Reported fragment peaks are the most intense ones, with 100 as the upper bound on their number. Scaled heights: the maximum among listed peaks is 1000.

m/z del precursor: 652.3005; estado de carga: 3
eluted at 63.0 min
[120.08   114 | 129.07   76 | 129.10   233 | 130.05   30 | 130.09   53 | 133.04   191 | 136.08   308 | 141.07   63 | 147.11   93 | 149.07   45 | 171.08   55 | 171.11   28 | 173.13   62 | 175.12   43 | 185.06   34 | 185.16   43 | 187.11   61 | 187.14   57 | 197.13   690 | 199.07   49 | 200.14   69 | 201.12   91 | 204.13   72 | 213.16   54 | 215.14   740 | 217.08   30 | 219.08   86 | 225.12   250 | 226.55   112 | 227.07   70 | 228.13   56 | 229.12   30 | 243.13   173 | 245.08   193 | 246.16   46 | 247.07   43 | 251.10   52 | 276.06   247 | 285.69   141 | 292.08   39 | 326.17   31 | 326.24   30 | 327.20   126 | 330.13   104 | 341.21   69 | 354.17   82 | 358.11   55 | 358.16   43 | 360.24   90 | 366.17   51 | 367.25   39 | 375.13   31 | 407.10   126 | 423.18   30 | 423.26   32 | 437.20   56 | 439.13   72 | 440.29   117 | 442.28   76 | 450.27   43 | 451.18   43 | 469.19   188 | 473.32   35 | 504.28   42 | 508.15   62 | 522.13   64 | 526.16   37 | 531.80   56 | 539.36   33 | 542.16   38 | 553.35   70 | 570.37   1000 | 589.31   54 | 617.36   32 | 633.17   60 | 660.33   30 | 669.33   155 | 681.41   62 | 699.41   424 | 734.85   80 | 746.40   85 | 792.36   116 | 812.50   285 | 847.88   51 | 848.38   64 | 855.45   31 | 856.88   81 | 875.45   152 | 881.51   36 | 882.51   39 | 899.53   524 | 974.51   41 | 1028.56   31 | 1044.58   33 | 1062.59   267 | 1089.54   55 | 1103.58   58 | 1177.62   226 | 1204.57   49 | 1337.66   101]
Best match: ELEDMC[Carbamidomethyl]DYSLEPIRGK
Estimated confidence: confident, 99%
Chemical formula: C82H131N21O30S2 | Mass error: -0.8 ppm | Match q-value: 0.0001 | Source protein: tRNA (guanine-N(1)-)-methyltransferase C-terminal domain-containing protein (Ferpe_0926, H9UBZ4) | Residues: 149-164 | Protein's organism: Fervidobacterium pennivorans | Neutral mass: 1953.880 Da
Peak labels: 129.10 [y1-H2O], 130.09 [y1-NH3], 133.04 [C(cam) immonium], 136.08 [Y immonium], 147.11 [y1], 173.13 [SL-CO internal], 187.11 [y2-NH3], 201.12 [SL internal], 204.13 [y2], 215.14 [a2], 217.08 [ED-CO internal], 219.08 [DM-CO internal], 225.12 [b2-H2O], 227.07 [ED-H2O internal], 243.13 [b2], 245.08 [ED internal], 247.07 [DM internal], 251.10 [YS internal], 276.06 [C[Carbamidomethyl]D internal], 285.69 [y5²⁺], 292.08 [MC[Carbamidomethyl] internal], 341.21 [y6-H2O²⁺], 354.17 [b3-H2O], 358.16 [LED internal], 360.24 [y3], 367.25 [PIR internal], 407.10 [DMC[Carbamidomethyl] internal], 439.13 [C[Carbamidomethyl]DY internal], 450.27 [y8²⁺], 469.19 [b4-H2O], 473.32 [y4], 522.13 [DMC[Carbamidomethyl]D internal], 526.16 [C[Carbamidomethyl]DYS internal], 531.80 [y9²⁺], 570.37 [y5], 589.31 [y10²⁺], 660.33 [y11-H2O²⁺], 669.33 [y11²⁺], 681.41 [y6-H2O], 699.41 [y6], 734.85 [y12²⁺], 792.36 [y13²⁺], 812.50 [y7], 847.88 [y14-H2O²⁺], 848.38 [y14-H2O²⁺ isotope], 856.88 [y14²⁺], 882.51 [y8-NH3], 899.53 [y8], 1044.58 [y9-H2O], 1062.59 [y9], 1177.62 [y10], 1337.66 [y11]

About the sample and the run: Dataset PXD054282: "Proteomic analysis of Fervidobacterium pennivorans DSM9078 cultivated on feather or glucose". Sampled organism(s): Fervidobacterium pennivorans DSM 9078. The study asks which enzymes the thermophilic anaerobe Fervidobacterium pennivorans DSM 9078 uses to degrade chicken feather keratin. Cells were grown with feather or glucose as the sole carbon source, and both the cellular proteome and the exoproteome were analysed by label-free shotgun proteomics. The sample: strain: DSM 9078; genome: CP003260. The protease here was trypsin. The data come from Orbitrap Exploris 480.